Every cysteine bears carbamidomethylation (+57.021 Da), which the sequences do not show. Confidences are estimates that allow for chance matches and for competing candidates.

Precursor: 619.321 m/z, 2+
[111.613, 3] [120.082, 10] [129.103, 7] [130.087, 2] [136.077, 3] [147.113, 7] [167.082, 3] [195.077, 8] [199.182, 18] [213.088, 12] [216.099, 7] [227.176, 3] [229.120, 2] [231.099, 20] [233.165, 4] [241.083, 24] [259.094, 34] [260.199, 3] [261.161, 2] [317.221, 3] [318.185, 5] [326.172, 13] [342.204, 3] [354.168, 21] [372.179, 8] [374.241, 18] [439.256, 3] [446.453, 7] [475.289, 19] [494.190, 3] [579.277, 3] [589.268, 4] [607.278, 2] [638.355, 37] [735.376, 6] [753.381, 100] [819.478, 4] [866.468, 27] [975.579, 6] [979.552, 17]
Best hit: EELIDYTGGLK (prob. 0.99)
Elemental formula: C55H88N12O20; Intensity explained: 81%; Source protein: E3 ubiquitin-protein transferase RMND5A (RMND5A, Q9H871); Taxon: Homo sapiens; Residues the ladder does not order: none
Identified fragments:
y1 147.113
y2 260.199
y3 317.221
y4 374.241
y5 475.289
y6 638.355
y7 753.381
y8 866.468
y9 979.552
b2 259.094
b3 372.179
y1-H2O 129.103
y1-NH3 130.087
y7-H2O 735.376
b2-H2O 241.083
b3-H2O 354.168
a2 231.099
internal-LI-CO 199.182
internal-TGG 216.099
internal-LI 227.176
internal-ID 229.120
internal-LID 342.204
imm Y 136.077

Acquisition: The analysed material came from Homo sapiens. How were the ions fragmented? By HCD.